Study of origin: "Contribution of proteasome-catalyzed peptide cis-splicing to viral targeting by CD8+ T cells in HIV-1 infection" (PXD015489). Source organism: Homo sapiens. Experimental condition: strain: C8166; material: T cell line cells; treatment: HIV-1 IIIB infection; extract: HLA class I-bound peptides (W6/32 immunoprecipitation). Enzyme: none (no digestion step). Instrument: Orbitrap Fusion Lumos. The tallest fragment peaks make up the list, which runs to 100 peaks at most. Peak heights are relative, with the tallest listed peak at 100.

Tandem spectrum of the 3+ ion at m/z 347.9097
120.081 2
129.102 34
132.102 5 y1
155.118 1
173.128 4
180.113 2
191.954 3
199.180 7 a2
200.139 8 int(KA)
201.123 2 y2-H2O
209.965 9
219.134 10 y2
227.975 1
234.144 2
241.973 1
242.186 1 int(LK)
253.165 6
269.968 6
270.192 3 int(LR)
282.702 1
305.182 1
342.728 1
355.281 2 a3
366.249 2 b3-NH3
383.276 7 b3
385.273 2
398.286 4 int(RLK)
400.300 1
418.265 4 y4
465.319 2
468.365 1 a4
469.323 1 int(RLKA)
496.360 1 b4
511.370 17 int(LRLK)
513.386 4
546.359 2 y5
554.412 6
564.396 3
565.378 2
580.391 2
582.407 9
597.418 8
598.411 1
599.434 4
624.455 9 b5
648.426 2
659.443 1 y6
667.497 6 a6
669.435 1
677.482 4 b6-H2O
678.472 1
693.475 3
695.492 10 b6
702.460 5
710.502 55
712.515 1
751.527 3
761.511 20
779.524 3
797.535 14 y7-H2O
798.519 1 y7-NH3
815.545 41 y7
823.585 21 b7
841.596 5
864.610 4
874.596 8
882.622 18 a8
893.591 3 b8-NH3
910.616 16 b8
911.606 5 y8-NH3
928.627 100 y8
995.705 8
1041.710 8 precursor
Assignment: LLRLKAKSL
Probability correct: 0.90
Lower-ranked matches: LRLKAKSLL (prob. 0.10)
The evidence is split between these peptides.
Molecular formula: C48H92N14O11; Error: +0.3 ppm; Matched intensity: 59%; Bond coverage: 8 of 8; Protein: Glutaredoxin-3 (GLRX3, O76003); Position in protein: 25-33; Organism: Homo sapiens